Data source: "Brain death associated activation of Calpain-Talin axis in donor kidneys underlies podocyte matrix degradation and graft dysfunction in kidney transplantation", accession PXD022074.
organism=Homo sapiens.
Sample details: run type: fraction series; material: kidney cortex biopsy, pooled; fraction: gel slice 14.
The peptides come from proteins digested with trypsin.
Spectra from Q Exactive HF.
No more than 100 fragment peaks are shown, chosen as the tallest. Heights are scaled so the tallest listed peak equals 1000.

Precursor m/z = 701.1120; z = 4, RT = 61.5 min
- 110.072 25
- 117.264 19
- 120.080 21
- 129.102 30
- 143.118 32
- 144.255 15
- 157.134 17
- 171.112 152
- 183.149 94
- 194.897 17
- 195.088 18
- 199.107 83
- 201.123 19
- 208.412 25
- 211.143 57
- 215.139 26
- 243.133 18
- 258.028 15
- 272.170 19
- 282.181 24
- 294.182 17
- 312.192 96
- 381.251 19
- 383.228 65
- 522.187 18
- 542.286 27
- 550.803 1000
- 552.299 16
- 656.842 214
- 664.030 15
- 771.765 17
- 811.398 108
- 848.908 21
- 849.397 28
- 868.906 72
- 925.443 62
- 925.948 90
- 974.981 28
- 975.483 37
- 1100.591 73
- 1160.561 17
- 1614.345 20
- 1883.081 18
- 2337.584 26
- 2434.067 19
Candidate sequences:
#1 TPLAVELEVLDGHDPDPGRLLC(cam)QTR, good
PTMs: carbamidomethylation on C22; Calculated mass: 2800.4178 Da; Precursor mass error: +0.4 ppm; Share of listed intensity explained: 85%; Cleavages seen: 10 of 24; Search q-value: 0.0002; Source protein: Acyl-coenzyme A thioesterase 2, mitochondrial (ACOT2, P49753); Residues: 162-186; Protein's organism: Homo sapiens; Observed mass: 2800.419 Da; Order not fixed by the main ion series: T1-P2, E6-E8, G12-D14, P15-D16, P17-R25
Fragment matches:
ion	m/z
y9(2+)	550.803
y11(2+)	656.842
a2	171.112
y14(2+)	811.398
b3	312.192
int PL-28	183.149
y16(2+) isotope	925.948
b2	199.107
y9	1100.591
y15(2+)	868.906
b4	383.228
y16(2+)	925.443
int PL	211.143
y17(2+) isotope	975.483
y17(2+)	974.981
y9-17(2+)	542.286
int EL-28	215.139
imm. H	110.072
int PLA	282.181
int PLAV	381.251
int EL	243.133
int GH	195.088
y20(2+)	1160.561
b3-18	294.182